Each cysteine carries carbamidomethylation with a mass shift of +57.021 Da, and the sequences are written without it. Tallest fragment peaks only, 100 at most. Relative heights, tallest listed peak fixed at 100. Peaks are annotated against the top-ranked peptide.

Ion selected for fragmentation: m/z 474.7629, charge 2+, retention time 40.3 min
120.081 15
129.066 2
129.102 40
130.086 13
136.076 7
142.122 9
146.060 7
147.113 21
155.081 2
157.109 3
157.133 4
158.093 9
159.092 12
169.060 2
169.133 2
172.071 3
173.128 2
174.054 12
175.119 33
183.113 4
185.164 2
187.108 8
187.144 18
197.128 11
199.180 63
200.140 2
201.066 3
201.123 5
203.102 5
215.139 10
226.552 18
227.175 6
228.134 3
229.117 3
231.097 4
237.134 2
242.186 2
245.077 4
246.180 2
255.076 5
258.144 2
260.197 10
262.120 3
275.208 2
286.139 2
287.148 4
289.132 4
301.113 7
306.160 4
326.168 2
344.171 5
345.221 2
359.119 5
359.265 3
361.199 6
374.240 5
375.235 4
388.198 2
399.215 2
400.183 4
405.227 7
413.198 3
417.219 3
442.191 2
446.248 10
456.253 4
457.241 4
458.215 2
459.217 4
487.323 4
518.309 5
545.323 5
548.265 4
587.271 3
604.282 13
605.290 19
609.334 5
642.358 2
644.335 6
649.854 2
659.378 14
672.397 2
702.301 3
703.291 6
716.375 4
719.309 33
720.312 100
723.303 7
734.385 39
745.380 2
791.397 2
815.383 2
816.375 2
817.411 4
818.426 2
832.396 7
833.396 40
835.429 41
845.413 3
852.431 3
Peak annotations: 175.119 is y1, 306.160 is y2, 405.227 is y3, 518.309 is y4, 734.385 is y6, 835.429 is y7, 215.139 is b2, 157.109 is y1-H2O, 158.093 is y1-NH3, 289.132 is y2-NH3, 388.198 is y3-NH3, 716.375 is y6-H2O, 817.411 is y7-H2O, 197.128 is b2-H2O, 326.168 is b3-H2O, 413.198 is b4-H2O, 187.144 is a2
ID: ITESIVMR
Chance of being right: 99%
Theoretical neutral mass: 947.5110 Da
Matched intensity: 23%
Backbone bonds with an ion: 6 of 7
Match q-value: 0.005
Species: Fervidobacterium pennivorans
Precursor neutral mass: 947.511 Da
Order not fixed by the main ion series: E3-S4

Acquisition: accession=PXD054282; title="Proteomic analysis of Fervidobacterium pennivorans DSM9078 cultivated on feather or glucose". Organism: Fervidobacterium pennivorans DSM 9078. Peptides were generated by digestion with trypsin. MS used: Orbitrap Exploris 480.